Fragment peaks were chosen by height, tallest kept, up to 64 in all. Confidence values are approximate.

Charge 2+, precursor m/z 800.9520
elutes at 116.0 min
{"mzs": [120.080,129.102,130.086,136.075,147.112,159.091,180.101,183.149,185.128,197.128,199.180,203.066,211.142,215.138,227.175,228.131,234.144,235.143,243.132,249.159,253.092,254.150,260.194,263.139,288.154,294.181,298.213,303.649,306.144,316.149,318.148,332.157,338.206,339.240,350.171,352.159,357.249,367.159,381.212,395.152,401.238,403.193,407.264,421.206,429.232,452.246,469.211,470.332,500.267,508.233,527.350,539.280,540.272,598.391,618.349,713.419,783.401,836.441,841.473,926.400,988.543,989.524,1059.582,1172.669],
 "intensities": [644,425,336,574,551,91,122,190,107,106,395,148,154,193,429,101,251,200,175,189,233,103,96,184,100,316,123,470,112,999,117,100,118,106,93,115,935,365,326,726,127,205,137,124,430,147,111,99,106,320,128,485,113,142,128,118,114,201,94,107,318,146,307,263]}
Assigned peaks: 120.08 (imm. F), 129.10 (y1-H2O), 130.09 (y1-NH3), 147.11 (y1), 203.07 (b2), 260.19 (y2), 288.15 (a3), 298.21 (int. ILA), 316.15 (b3), 339.24 (y3-H2O), 357.25 (y3), 401.24 (a4), 429.23 (b4), 470.33 (y4), 527.35 (y5), 598.39 (y6), 713.42 (y7), 841.47 (y8), 988.54 (y9), 1059.58 (y10), 1172.67 (y11)
Top candidate: SDIILAFQDAGLPLK
P(correct): 99%
Alternatives: -
Monoisotopic mass: 1599.8872 Da
Share of listed intensity explained: 42%
Cleavages seen: 13 of 14
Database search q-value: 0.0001
From protein: Ribitol-5-phosphate transferase FKTN (FKTN, O75072)
Position in protein: 329-343
Protein's organism: Homo sapiens
Neutral mass: 1599.889 Da
Order not fixed by the main ion series: S1-D2

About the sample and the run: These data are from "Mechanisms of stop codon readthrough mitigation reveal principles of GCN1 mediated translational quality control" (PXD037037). Organisms in this study: Caenorhabditis elegans and Homo sapiens. Protein digestion was performed with trypsin. Spectra were recorded on Q Exactive HF using HCD fragmentation.